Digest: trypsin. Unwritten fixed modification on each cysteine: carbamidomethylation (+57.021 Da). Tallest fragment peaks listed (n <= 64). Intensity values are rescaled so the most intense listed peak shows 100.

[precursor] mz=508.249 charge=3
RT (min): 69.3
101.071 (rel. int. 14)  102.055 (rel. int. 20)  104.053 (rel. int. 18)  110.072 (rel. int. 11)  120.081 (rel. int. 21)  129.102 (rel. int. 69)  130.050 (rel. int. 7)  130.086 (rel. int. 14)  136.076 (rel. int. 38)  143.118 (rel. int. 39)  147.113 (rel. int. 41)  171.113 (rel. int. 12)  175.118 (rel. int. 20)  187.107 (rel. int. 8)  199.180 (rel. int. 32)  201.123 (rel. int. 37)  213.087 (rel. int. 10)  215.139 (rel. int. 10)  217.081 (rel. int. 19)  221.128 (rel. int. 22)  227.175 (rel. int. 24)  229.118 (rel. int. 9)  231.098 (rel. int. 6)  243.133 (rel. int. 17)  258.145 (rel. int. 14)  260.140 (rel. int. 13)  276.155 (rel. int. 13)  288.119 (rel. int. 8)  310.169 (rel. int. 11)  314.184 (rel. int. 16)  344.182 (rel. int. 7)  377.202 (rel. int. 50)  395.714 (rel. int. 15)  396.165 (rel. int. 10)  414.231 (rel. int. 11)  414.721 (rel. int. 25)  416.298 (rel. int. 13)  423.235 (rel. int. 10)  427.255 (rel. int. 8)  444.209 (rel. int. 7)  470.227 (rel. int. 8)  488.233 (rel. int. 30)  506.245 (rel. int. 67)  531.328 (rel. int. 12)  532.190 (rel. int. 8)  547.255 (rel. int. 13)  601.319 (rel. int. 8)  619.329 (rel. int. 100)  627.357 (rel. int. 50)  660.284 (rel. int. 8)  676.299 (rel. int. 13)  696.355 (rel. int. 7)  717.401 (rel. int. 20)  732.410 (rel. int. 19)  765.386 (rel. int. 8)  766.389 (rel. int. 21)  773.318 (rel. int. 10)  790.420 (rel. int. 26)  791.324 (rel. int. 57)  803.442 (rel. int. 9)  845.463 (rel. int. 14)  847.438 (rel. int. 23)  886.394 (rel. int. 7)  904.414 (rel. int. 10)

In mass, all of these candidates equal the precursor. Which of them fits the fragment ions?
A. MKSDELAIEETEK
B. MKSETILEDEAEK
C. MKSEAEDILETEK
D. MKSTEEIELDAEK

Answer: C

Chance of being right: 99%
Peak identities: 619.329 [y5]; 129.102 [y1-H2O]; 506.245 [y4]; 791.324 [b7]; 377.202 [y3]; 147.113 [y1]; 201.123 [internal-DI-CO]; 199.180 [internal-IL-CO]; 488.233 [y4-H2O]; 227.175 [internal-IL]; 847.438 [y7]; 102.055 [E immonium]; 217.081 [internal-SE]; 732.410 [y6]; 104.053 [M immonium]; 243.133 [internal-LE]; 130.086 [y1-NH3]; 258.145 [y2-H2O]; 260.140 [b2]; 276.155 [y2]; 547.255 [b5]; 676.299 [b6]; 310.169 [y5^2]; 773.318 [b7-H2O]; 215.139 [internal-LE-CO]; 396.165 [b7^2]; 904.414 [b8]; 213.087 [internal-ET-H2O]; 229.118 [internal-DI]; 288.119 [internal-SEA]; 601.319 [y5-H2O]; 344.182 [internal-LET]; 886.394 [b8-H2O]; 696.355 [y12^2]; 231.098 [internal-ET]